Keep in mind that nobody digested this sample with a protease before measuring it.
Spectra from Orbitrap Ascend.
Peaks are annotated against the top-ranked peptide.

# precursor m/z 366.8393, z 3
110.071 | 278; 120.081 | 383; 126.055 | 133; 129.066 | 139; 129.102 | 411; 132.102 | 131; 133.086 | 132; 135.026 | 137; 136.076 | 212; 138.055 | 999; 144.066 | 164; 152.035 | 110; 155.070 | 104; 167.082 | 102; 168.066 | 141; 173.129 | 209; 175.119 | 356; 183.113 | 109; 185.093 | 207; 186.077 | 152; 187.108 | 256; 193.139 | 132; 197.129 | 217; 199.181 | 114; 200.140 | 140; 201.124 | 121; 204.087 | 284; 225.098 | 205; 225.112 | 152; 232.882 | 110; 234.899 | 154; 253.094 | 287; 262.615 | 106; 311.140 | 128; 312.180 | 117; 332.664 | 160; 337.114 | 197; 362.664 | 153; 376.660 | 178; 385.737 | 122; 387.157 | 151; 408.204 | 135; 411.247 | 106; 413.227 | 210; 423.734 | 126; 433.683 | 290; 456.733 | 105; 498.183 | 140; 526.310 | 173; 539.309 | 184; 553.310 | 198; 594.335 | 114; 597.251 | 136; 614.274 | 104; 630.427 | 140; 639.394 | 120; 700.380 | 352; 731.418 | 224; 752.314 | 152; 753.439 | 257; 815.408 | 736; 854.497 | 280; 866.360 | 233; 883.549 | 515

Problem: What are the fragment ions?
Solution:
- immonium H, 110.071
- y1, 132.102
- a2, 225.098
- b2, 253.094
- b4++, 262.615
- b5++, 311.140
- b6++, 376.660
- b7++, 433.683
- b6, 752.314
- b7, 866.360

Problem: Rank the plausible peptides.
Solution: DHDRPMNTL
Posterior probability: 99%